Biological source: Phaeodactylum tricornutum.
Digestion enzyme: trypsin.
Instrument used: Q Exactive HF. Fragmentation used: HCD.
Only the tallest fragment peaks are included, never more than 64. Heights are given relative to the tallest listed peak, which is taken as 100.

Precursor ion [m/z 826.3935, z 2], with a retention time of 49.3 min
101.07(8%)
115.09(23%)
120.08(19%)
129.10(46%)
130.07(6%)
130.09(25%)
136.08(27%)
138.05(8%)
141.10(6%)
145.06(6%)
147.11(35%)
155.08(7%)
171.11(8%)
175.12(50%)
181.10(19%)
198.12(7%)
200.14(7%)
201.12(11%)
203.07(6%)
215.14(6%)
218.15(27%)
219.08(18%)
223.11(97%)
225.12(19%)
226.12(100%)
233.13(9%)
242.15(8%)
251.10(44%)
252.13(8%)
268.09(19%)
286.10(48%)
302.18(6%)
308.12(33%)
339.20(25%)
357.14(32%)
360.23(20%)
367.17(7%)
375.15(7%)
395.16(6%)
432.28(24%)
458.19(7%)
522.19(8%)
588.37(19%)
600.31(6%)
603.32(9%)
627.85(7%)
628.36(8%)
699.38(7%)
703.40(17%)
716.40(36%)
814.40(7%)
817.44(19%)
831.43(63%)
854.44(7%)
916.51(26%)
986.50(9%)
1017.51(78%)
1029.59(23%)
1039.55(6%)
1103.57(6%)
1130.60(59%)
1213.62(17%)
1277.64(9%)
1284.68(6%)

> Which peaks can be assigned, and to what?
1017.51 [y8] | 831.43 [y7] | 1130.60 [y9] | 175.12 [y1] | 286.10 [b3-H2O] | 716.40 [y6] | 357.14 [b4-H2O] | 360.23 [y3] | 1213.62 [y10-CH4SO] | 1277.64 [y10] | 603.32 [y5] | 522.19 [b5] | 699.38 [y6-NH3] | 375.15 [b4] | 814.40 [y7-NH3] | 203.07 [b2]

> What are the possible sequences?
DSTAM(ox)LWDLNEGKR
Estimated confidence: confident, 99%
Other contenders: n/a

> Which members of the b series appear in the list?
b2, b4 and b5.

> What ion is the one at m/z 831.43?
m/z 831.43: y7, the last 7 residues (DLNEGKR), charge 1+.